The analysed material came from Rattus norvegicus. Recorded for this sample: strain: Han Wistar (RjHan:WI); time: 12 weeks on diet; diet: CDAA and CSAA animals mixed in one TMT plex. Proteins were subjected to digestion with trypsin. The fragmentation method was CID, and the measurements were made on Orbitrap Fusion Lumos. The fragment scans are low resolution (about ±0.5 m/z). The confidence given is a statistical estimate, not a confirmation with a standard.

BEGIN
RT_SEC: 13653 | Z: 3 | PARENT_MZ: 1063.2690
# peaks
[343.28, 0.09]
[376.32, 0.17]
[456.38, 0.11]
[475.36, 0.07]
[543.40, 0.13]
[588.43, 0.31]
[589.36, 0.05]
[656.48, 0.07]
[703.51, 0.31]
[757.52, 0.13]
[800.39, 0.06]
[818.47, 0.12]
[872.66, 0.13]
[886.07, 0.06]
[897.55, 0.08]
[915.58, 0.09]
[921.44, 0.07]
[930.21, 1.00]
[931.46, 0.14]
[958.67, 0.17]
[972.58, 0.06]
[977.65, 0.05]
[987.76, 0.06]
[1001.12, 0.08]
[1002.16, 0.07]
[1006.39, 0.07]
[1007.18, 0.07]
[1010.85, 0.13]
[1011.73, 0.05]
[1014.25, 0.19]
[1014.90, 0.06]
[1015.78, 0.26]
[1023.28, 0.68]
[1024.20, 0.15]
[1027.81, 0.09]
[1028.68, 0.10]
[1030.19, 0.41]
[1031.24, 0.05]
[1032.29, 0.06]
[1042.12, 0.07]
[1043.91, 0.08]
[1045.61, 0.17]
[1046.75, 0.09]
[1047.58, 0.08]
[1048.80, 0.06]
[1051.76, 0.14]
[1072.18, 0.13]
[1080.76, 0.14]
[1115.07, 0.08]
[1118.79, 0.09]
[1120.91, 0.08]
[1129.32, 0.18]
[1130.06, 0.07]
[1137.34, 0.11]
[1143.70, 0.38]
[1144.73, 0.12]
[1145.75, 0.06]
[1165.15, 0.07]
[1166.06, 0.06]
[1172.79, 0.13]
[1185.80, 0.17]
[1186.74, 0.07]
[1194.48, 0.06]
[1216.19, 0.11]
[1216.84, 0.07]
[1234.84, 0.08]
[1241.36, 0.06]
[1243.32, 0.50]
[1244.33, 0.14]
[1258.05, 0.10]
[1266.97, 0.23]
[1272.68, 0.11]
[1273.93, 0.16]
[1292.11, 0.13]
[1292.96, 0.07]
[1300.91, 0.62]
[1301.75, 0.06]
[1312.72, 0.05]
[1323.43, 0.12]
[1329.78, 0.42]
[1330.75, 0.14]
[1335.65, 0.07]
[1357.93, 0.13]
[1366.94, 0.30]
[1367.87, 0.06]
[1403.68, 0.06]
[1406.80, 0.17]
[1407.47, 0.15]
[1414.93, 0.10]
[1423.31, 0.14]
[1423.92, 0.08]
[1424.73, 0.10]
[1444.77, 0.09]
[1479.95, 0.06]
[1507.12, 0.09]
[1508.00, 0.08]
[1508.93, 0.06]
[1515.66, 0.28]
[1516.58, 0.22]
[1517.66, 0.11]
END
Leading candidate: [+229.1629]-LISLTSALDENK[+229.1629]DGNINIDDLVK[+229.1629] (99%)
PTMs: a TMT 6/10/11-plex tag on the N-terminus, a TMT 6/10/11-plex tag on K12 and a TMT 6/10/11-plex tag on K23; Formula: C131[13C]12H242N31[15N]3O46; Backbone bonds with an ion: 19 of 22; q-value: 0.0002; Protein match: Mitochondrial proton/calcium exchanger protein (Letm1, Q5XIN6); Protein's organism: Rattus norvegicus; Order taken from the database: E10-K12, G14-N15
Identified fragments:
343.28 → b1
376.32 → y1
456.38 → b2
475.36 → y2
543.40 → b3
588.43 → y3
589.36 → y3 isotope
656.48 → b4
703.51 → y4
757.52 → b5
800.39 → y5-18
818.47 → y5
872.66 → b12^2+
897.55 → b7-18
915.58 → b7
930.21 → b13^2+
931.46 → y6
958.67 → y13^2+ or b14^2+
1014.25 → y14-18^2+
1015.78 → b15^2+
1023.28 → y14^2+
1028.68 → b8
1045.61 → y7
1046.75 → y7 isotope
1080.76 → y15^2+
1129.32 → b17^2+
1137.34 → y16^2+
1143.70 → b9
1144.73 → b9 isotope
1172.79 → y17^2+
1185.80 → b18^2+
1216.19 → y18^2+
1243.32 → b19^2+
1266.97 → y19^2+
1272.68 → y9 or b10
1300.91 → b20^2+
1312.72 → y10-17
1323.43 → y20^2+
1329.78 → y10
1330.75 → y10 isotope
1366.94 → y21^2+
1406.80 → b22^2+
1423.31 → y22^2+
1444.77 → y11